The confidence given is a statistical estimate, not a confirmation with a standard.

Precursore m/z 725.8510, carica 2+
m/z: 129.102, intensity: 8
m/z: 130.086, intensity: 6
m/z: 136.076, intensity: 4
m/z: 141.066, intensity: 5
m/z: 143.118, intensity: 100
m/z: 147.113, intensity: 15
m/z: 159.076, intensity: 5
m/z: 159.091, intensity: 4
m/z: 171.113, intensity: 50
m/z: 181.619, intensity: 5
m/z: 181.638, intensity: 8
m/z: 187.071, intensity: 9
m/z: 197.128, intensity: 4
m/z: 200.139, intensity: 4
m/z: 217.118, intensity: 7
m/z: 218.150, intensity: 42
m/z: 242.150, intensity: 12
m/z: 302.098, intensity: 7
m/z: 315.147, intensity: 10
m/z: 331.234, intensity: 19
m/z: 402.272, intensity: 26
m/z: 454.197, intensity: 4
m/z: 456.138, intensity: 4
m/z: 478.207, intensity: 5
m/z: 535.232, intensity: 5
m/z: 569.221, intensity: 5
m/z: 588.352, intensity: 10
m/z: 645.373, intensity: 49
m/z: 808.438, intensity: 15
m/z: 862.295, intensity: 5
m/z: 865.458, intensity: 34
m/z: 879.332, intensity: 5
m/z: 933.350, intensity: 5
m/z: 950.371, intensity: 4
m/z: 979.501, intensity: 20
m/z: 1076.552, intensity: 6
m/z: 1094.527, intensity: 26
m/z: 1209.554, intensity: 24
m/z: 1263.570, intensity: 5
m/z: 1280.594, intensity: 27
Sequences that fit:
#1 GIADDNGYGWAIAK, 0.99
Modifications: none | Calculated mass: 1449.6888 Da | Precursor error: -1.0 ppm | Explained intensity: 90% | Cleavages seen: 12 of 13 | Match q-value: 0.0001 | Measured neutral mass: 1449.687 Da | Specificity: one end was not made by the enzyme
Fragment matches: a2 143.118, b2 171.113, y6 645.373, y2 218.150, y8 865.458, y12 1280.594, y4 402.272, y10 1094.527, y11 1209.554, y9 979.501, y3 331.234, y7 808.438, y1 147.113, b3 242.150, y5 588.352, int(GWA) 315.147, int(AD) 187.071, y1-H2O 129.102, int(ADD) 302.098, y1-NH3 130.086, int(YGWA) 478.207, int(AD-CO) 159.076, y12-NH3 1263.570, b6-NH3 569.221, y2-H2O 200.139, b5-H2O 454.197, W immonium 159.091, Y immonium 136.076

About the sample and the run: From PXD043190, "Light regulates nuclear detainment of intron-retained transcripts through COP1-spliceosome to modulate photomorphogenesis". The sample analysed here came from Arabidopsis thaliana. The sample: genotype: DCS1 overexpression (YFP tag); treatment: immunoprecipitation bait DCS1 (YFP tag). The peptides come from proteins digested with trypsin. Instrument used: Orbitrap Fusion. Fragmentation used: HCD.